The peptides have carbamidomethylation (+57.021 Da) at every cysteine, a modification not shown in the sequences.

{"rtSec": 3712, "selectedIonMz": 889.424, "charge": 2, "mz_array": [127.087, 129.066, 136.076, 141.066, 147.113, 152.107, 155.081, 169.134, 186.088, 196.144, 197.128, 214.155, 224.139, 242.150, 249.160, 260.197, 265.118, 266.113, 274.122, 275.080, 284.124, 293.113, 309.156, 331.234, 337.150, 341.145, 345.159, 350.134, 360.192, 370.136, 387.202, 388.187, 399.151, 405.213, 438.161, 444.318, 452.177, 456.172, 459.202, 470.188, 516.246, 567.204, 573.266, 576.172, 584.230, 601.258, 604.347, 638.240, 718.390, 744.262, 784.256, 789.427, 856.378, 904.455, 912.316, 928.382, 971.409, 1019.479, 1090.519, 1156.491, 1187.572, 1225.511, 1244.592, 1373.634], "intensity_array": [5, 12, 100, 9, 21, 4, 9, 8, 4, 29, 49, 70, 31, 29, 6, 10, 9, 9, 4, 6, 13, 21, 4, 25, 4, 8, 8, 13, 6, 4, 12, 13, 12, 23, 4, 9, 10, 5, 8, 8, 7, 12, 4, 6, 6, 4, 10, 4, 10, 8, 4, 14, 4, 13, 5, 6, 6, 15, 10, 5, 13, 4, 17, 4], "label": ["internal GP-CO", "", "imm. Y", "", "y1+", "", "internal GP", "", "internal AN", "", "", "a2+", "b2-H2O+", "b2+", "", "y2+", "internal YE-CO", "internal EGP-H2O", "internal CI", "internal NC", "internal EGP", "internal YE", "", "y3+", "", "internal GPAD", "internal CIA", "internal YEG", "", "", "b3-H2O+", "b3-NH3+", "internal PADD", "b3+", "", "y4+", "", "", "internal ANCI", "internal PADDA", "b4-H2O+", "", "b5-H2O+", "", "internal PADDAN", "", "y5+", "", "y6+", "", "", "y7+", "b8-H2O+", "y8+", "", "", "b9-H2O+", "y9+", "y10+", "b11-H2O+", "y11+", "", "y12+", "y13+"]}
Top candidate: QLYEGPADDANCIAIK
Confidence in the match: confident
Mods: only the fixed ones
Calculated mass: 1776.8352 Da
Explained intensity: 75%
Cleavages seen: 14 of 15
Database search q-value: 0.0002
Protein: Elongation factor 2 (EFT1, P32324)
Position in protein: 355-370
Taxon: Saccharomyces cerevisiae
Order not fixed by the main ion series: Q1-L2

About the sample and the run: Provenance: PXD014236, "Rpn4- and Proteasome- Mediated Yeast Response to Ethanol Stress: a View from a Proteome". The sample was sourced from Saccharomyces cerevisiae. Experimental condition: medium: YPD. Digest: trypsin. The instrument was Q Exactive HF.